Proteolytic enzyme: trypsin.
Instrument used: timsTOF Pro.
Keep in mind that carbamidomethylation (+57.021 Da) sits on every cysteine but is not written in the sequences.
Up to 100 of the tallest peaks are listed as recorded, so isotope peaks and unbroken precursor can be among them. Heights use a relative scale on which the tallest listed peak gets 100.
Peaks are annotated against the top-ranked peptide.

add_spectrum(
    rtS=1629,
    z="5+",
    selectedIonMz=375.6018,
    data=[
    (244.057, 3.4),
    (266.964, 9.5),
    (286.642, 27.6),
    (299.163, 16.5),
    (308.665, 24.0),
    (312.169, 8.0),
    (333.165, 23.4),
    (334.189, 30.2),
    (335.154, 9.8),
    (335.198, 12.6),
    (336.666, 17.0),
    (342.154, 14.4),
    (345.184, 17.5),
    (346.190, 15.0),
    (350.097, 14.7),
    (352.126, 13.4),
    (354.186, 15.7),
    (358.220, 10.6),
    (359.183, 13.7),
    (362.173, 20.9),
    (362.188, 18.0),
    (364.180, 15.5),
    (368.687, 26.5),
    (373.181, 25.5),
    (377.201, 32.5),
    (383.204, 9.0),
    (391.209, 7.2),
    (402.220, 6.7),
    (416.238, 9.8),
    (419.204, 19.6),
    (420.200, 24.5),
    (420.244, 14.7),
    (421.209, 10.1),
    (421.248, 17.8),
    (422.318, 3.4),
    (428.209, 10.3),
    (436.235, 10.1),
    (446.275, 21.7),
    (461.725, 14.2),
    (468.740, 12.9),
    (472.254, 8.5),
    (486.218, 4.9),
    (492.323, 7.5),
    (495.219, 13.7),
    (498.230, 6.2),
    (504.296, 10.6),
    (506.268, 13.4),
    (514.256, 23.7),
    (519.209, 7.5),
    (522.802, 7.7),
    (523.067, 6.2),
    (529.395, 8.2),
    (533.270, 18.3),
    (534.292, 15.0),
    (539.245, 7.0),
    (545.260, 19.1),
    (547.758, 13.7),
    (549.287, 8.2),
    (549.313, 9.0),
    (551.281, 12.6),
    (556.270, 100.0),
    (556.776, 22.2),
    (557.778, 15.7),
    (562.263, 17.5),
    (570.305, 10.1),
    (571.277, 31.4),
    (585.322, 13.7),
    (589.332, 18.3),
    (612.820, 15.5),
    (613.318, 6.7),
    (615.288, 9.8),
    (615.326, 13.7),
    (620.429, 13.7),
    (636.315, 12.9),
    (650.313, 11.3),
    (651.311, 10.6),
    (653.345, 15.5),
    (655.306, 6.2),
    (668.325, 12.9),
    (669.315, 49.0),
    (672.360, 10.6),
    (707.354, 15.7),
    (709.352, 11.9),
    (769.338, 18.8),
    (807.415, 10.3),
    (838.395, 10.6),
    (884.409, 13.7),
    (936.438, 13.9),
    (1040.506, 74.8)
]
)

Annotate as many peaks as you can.
y4 514.256, y5 571.277, y6 668.325, y9 1040.506, y10++ 556.270, y11++ 612.820, b4 436.235, b5 549.313, y3-H2O 359.183, y7-NH3 807.415, y8-NH3 936.438, y10-NH3++ 547.758, b3-NH3 362.188, b4-NH3 419.204, b13-NH3++ 672.360, internal-SER 373.181, internal-ERP 383.204, y10++ iso1 556.776, y11++ iso1 613.318

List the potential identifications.
QLHGLTIASERPGHAMR (prob. 99%)

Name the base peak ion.
Ion y10++ is the peak at m/z 556.270: the last 10 residues (ASERPGHAMR), charge 2+.